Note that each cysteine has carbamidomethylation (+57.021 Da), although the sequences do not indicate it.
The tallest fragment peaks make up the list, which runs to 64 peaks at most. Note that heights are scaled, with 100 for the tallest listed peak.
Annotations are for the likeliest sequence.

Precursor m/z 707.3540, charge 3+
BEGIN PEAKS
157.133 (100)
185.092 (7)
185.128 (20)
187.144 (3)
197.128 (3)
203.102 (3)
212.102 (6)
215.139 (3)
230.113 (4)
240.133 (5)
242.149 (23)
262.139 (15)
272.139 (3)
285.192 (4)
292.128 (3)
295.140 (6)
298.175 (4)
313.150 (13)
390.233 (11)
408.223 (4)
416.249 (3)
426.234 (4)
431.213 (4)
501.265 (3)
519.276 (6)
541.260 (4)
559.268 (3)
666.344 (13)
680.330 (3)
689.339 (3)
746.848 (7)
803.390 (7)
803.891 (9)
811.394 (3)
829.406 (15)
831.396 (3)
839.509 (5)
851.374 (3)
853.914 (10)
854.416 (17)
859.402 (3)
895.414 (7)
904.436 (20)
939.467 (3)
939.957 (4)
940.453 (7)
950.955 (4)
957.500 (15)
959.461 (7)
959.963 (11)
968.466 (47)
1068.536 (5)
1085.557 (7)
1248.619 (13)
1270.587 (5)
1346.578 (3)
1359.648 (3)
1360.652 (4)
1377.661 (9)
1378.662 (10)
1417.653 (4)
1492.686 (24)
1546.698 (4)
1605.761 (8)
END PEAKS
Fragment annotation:
y_2 +DK 262.14
y_3 +K 390.23
y_4 +E 519.28
y_5 +F 666.34
y_6 +Y 829.41
y_7 +K 957.50
y_8 +Q 1085.56
y_9 +Y 1248.62
y_10 +E 1377.66
y_10 2+ 689.34
y_11 +D 1492.69
y_11 2+ 746.85
y_12 +L 1605.76
y_12 2+ 803.39
y_13 2+ +T 853.91
y_14 2+ +T 904.44
y_15 2+ +A 939.96
y_16 2+ +G 968.47
b_2 +AI 185.13
b_3 +G 242.15
y_4-H2O 501.27
y_6-H2O 811.39
y_8-NH3 1068.54
y_10-H2O 1359.65
y_10-H2O 2+ 680.33
y_16-H2O 2+ 959.46
b_9-H2O 854.42
a_2 157.13
internal TT-H2O 185.09
internal TL-CO 187.14
internal TL-H2O 197.13
internal TT 203.10
internal GAT-H2O 212.10
internal TL 215.14
internal GAT 230.11
internal YQ 292.13
internal TTLD 431.21
y_12 2+ iso1 803.89
y_15 2+ iso1 940.45
y_16-H2O 2+ iso1 959.96
y_10-H2O iso1 1360.65
y_10 iso1 1378.66
Best hit: AIGATTLDEYQKYFEKDK
Estimated probability: 99%
Modified residues: none
Formula: C96H146N22O32
Error: -3.4 ppm
Backbone bonds with an ion: 15 of 17
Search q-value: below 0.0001
Protein match: Chaperone protein ClpB (clpB, A5FED1)
Position in protein: 308-325
Species: Flavobacterium johnsoniae
Measured neutral mass: 2119.040 Da
Residues whose order the peaks leave open: A1-I2, D17-K18

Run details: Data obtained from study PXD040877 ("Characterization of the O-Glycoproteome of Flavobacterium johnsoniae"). The sample derives from Flavobacterium johnsoniae UW101. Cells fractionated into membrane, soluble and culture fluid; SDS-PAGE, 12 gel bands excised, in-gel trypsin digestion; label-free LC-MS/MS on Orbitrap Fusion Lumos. Conditions of this sample: strain: UW101; extract: SDS-PAGE gel bands, trypsin digest. For digestion, trypsin was used. Spectra were acquired on Orbitrap Fusion Lumos.